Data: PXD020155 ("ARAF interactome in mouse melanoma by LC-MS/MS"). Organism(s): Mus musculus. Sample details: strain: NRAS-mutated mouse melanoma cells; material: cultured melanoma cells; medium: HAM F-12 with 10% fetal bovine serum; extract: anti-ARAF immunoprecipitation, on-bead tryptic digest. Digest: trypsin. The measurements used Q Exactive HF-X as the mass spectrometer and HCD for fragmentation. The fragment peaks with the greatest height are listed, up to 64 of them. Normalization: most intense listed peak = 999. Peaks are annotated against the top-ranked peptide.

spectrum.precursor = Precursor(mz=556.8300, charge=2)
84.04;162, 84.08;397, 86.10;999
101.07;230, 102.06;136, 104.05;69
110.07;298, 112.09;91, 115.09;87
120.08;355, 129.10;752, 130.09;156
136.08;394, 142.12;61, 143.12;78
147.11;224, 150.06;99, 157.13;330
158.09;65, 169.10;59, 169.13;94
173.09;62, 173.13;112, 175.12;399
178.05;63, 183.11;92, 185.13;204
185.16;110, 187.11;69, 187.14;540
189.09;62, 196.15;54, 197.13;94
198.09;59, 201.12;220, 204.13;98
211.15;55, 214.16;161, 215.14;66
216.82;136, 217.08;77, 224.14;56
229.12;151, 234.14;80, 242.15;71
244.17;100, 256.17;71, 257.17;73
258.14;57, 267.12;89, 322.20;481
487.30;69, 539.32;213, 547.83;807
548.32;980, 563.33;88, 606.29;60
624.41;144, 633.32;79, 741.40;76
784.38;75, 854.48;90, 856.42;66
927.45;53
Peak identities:
y1	175.12
y4	487.30
y5++	322.20
b2	242.15
y1-NH3	158.09
y6-NH3	741.40
y7-NH3	854.48
b2-H2O	224.14
a1	101.07
a2	214.16
precursor-H2O++	547.83
precursor-NH3++	548.32
imm Q-NH3	84.04
imm L/I	86.10
imm R-NH3	112.09
Assignment: QLLDRLQAR
Match probability: 95%
Modified residues: none
Chemical formula: C47H85N17O14
Calculated mass: 1111.6462 Da
Share of listed intensity explained: 40%
Neutral mass: 1111.645 Da
Order taken from the database: Q1-L2, L3-D4, L6-A8